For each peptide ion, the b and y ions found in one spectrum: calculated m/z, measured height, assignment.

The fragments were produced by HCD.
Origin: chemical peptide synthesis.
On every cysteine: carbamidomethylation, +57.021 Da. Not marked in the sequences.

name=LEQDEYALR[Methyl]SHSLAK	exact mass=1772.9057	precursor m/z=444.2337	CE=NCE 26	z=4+
peak_mz & abundance & assignment \\
147.113 & 12 & y1 \\
218.150 & 10 & y2 \\
243.134 & 37 & b2 \\
331.234 & 3 & y3 \\
332.870 & 4 & y9(3+) \\
371.193 & 3 & b3 \\
387.224 & 11 & y10(3+) \\
406.741 & 9 & y7(2+) \\
418.266 & 10 & y4 \\
430.238 & 3 & y11(3+) \\
463.283 & 34 & y8(2+) \\
468.581 & 12 & y12(3+) \\
486.219 & 6 & b4 \\
498.801 & 100 & y9(2+) \\
511.267 & 13 & y13(3+) \\
543.274 & 6 & b14(3+) \\
554.281 & 3 & y14(3+) \\
555.325 & 1 & y5 \\
580.333 & 80 & y10(2+) \\
615.262 & 5 & b5 \\
642.357 & 3 & y6 \\
644.854 & 30 & y11(2+) \\
702.367 & 65 & y12(2+) \\
766.397 & 1 & y13(2+) \\
778.325 & 1 & b6 \\

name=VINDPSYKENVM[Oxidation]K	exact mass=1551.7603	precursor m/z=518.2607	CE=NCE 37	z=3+
peak_mz & abundance & assignment \\
147.113 & 29 & y1 \\
213.160 & 45 & b2 \\
294.148 & 42 & y2 \\
327.203 & 3 & b3 \\
382.702 & 4 & y6(2+) \\
393.217 & 8 & y3 \\
442.230 & 3 & b4 \\
464.234 & 7 & y7(2+) \\
507.260 & 14 & y4 \\
507.750 & 15 & y8(2+) \\
556.276 & 100 & y9(2+) \\
613.790 & 5 & y10(2+) \\
636.302 & 18 & y5 \\
670.811 & 7 & y11(2+) \\
727.353 & 2 & y12(2+) \\
764.397 & 14 & y6 \\
927.460 & 9 & y7 \\
1014.492 & 12 & y8 \\
1111.545 & 16 & y9 \\
1226.572 & 1 & y10 \\

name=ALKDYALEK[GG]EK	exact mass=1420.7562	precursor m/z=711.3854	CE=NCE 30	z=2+
peak_mz & abundance & assignment \\
147.113 & 9 & y1 \\
185.128 & 8 & b2 \\
276.155 & 8 & y2 \\
313.223 & 6 & b3 \\
428.250 & 39 & b4 \\
518.293 & 28 & y3 \\
591.314 & 19 & b5 \\
619.325 & 100 & y9(2+) \\
647.336 & 30 & y4 \\
662.351 & 11 & b6 \\
675.867 & 14 & y10(2+) \\
760.420 & 40 & y5 \\
775.435 & 8 & b7 \\
831.457 & 58 & y6 \\
994.520 & 56 & y7 \\
1109.547 & 96 & y8 \\
1237.642 & 26 & y9 \\
1275.658 & 4 & b10 \\

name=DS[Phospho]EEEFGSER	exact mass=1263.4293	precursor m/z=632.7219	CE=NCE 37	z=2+
peak_mz & abundance & assignment \\
175.119 & 31 & y1 \\
283.033 & 1 & b2 \\
298.145 & 2 & y5(2+) \\
304.162 & 6 & y2 \\
391.194 & 12 & y3 \\
412.075 & 1 & b3 \\
448.215 & 79 & y4 \\
595.283 & 100 & y5 \\
724.326 & 77 & y6 \\
853.369 & 64 & y7 \\
982.411 & 5 & y8 \\